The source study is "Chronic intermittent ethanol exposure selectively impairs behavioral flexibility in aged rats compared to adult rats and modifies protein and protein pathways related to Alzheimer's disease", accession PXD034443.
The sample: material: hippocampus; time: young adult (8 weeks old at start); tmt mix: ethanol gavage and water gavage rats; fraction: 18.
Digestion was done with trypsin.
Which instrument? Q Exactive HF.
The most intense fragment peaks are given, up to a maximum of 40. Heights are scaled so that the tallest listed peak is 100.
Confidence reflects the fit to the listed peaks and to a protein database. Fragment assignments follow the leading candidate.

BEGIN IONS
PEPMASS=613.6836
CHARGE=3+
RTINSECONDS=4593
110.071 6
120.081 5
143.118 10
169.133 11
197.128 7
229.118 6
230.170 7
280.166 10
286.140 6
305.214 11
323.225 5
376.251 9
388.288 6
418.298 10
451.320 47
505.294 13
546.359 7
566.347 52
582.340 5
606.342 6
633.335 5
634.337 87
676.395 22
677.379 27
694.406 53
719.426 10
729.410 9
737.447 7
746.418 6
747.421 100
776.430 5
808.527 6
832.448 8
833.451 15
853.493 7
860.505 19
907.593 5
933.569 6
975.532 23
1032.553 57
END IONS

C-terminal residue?
Lysine, i.e. K.

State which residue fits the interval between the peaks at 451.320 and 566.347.
Between the peaks lies a gap of 115.027, matching aspartate (D), for which the residue mass is 115.027.

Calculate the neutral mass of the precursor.
1838.029 Da. Working: subtract the proton mass 1.00728 from the m/z, then multiply by 3.

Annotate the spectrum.
451.320 = y1; 566.347 = y2; 694.406 = y3; 376.251 = b1; 505.294 = b2; 634.337 = b3; 747.421 = b4; 860.505 = b5; 975.532 = b6; 1032.553 = b7; 676.395 = y3-H2O; 677.379 = y3-NH3; 729.410 = b4-H2O; 606.342 = a3; 719.426 = a4; 229.118 = internal LD; 286.140 = internal LDG; 305.214 = tag ion

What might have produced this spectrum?
(tmtpro)-AEELLDGIQDK(tmtpro)
Confidence in the match: confident, 99%

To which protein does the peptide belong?
N-acetylneuraminate lyase (Npl, Q66H59), residues 155 to 165; the same sequence is also encoded elsewhere (other genes: 1).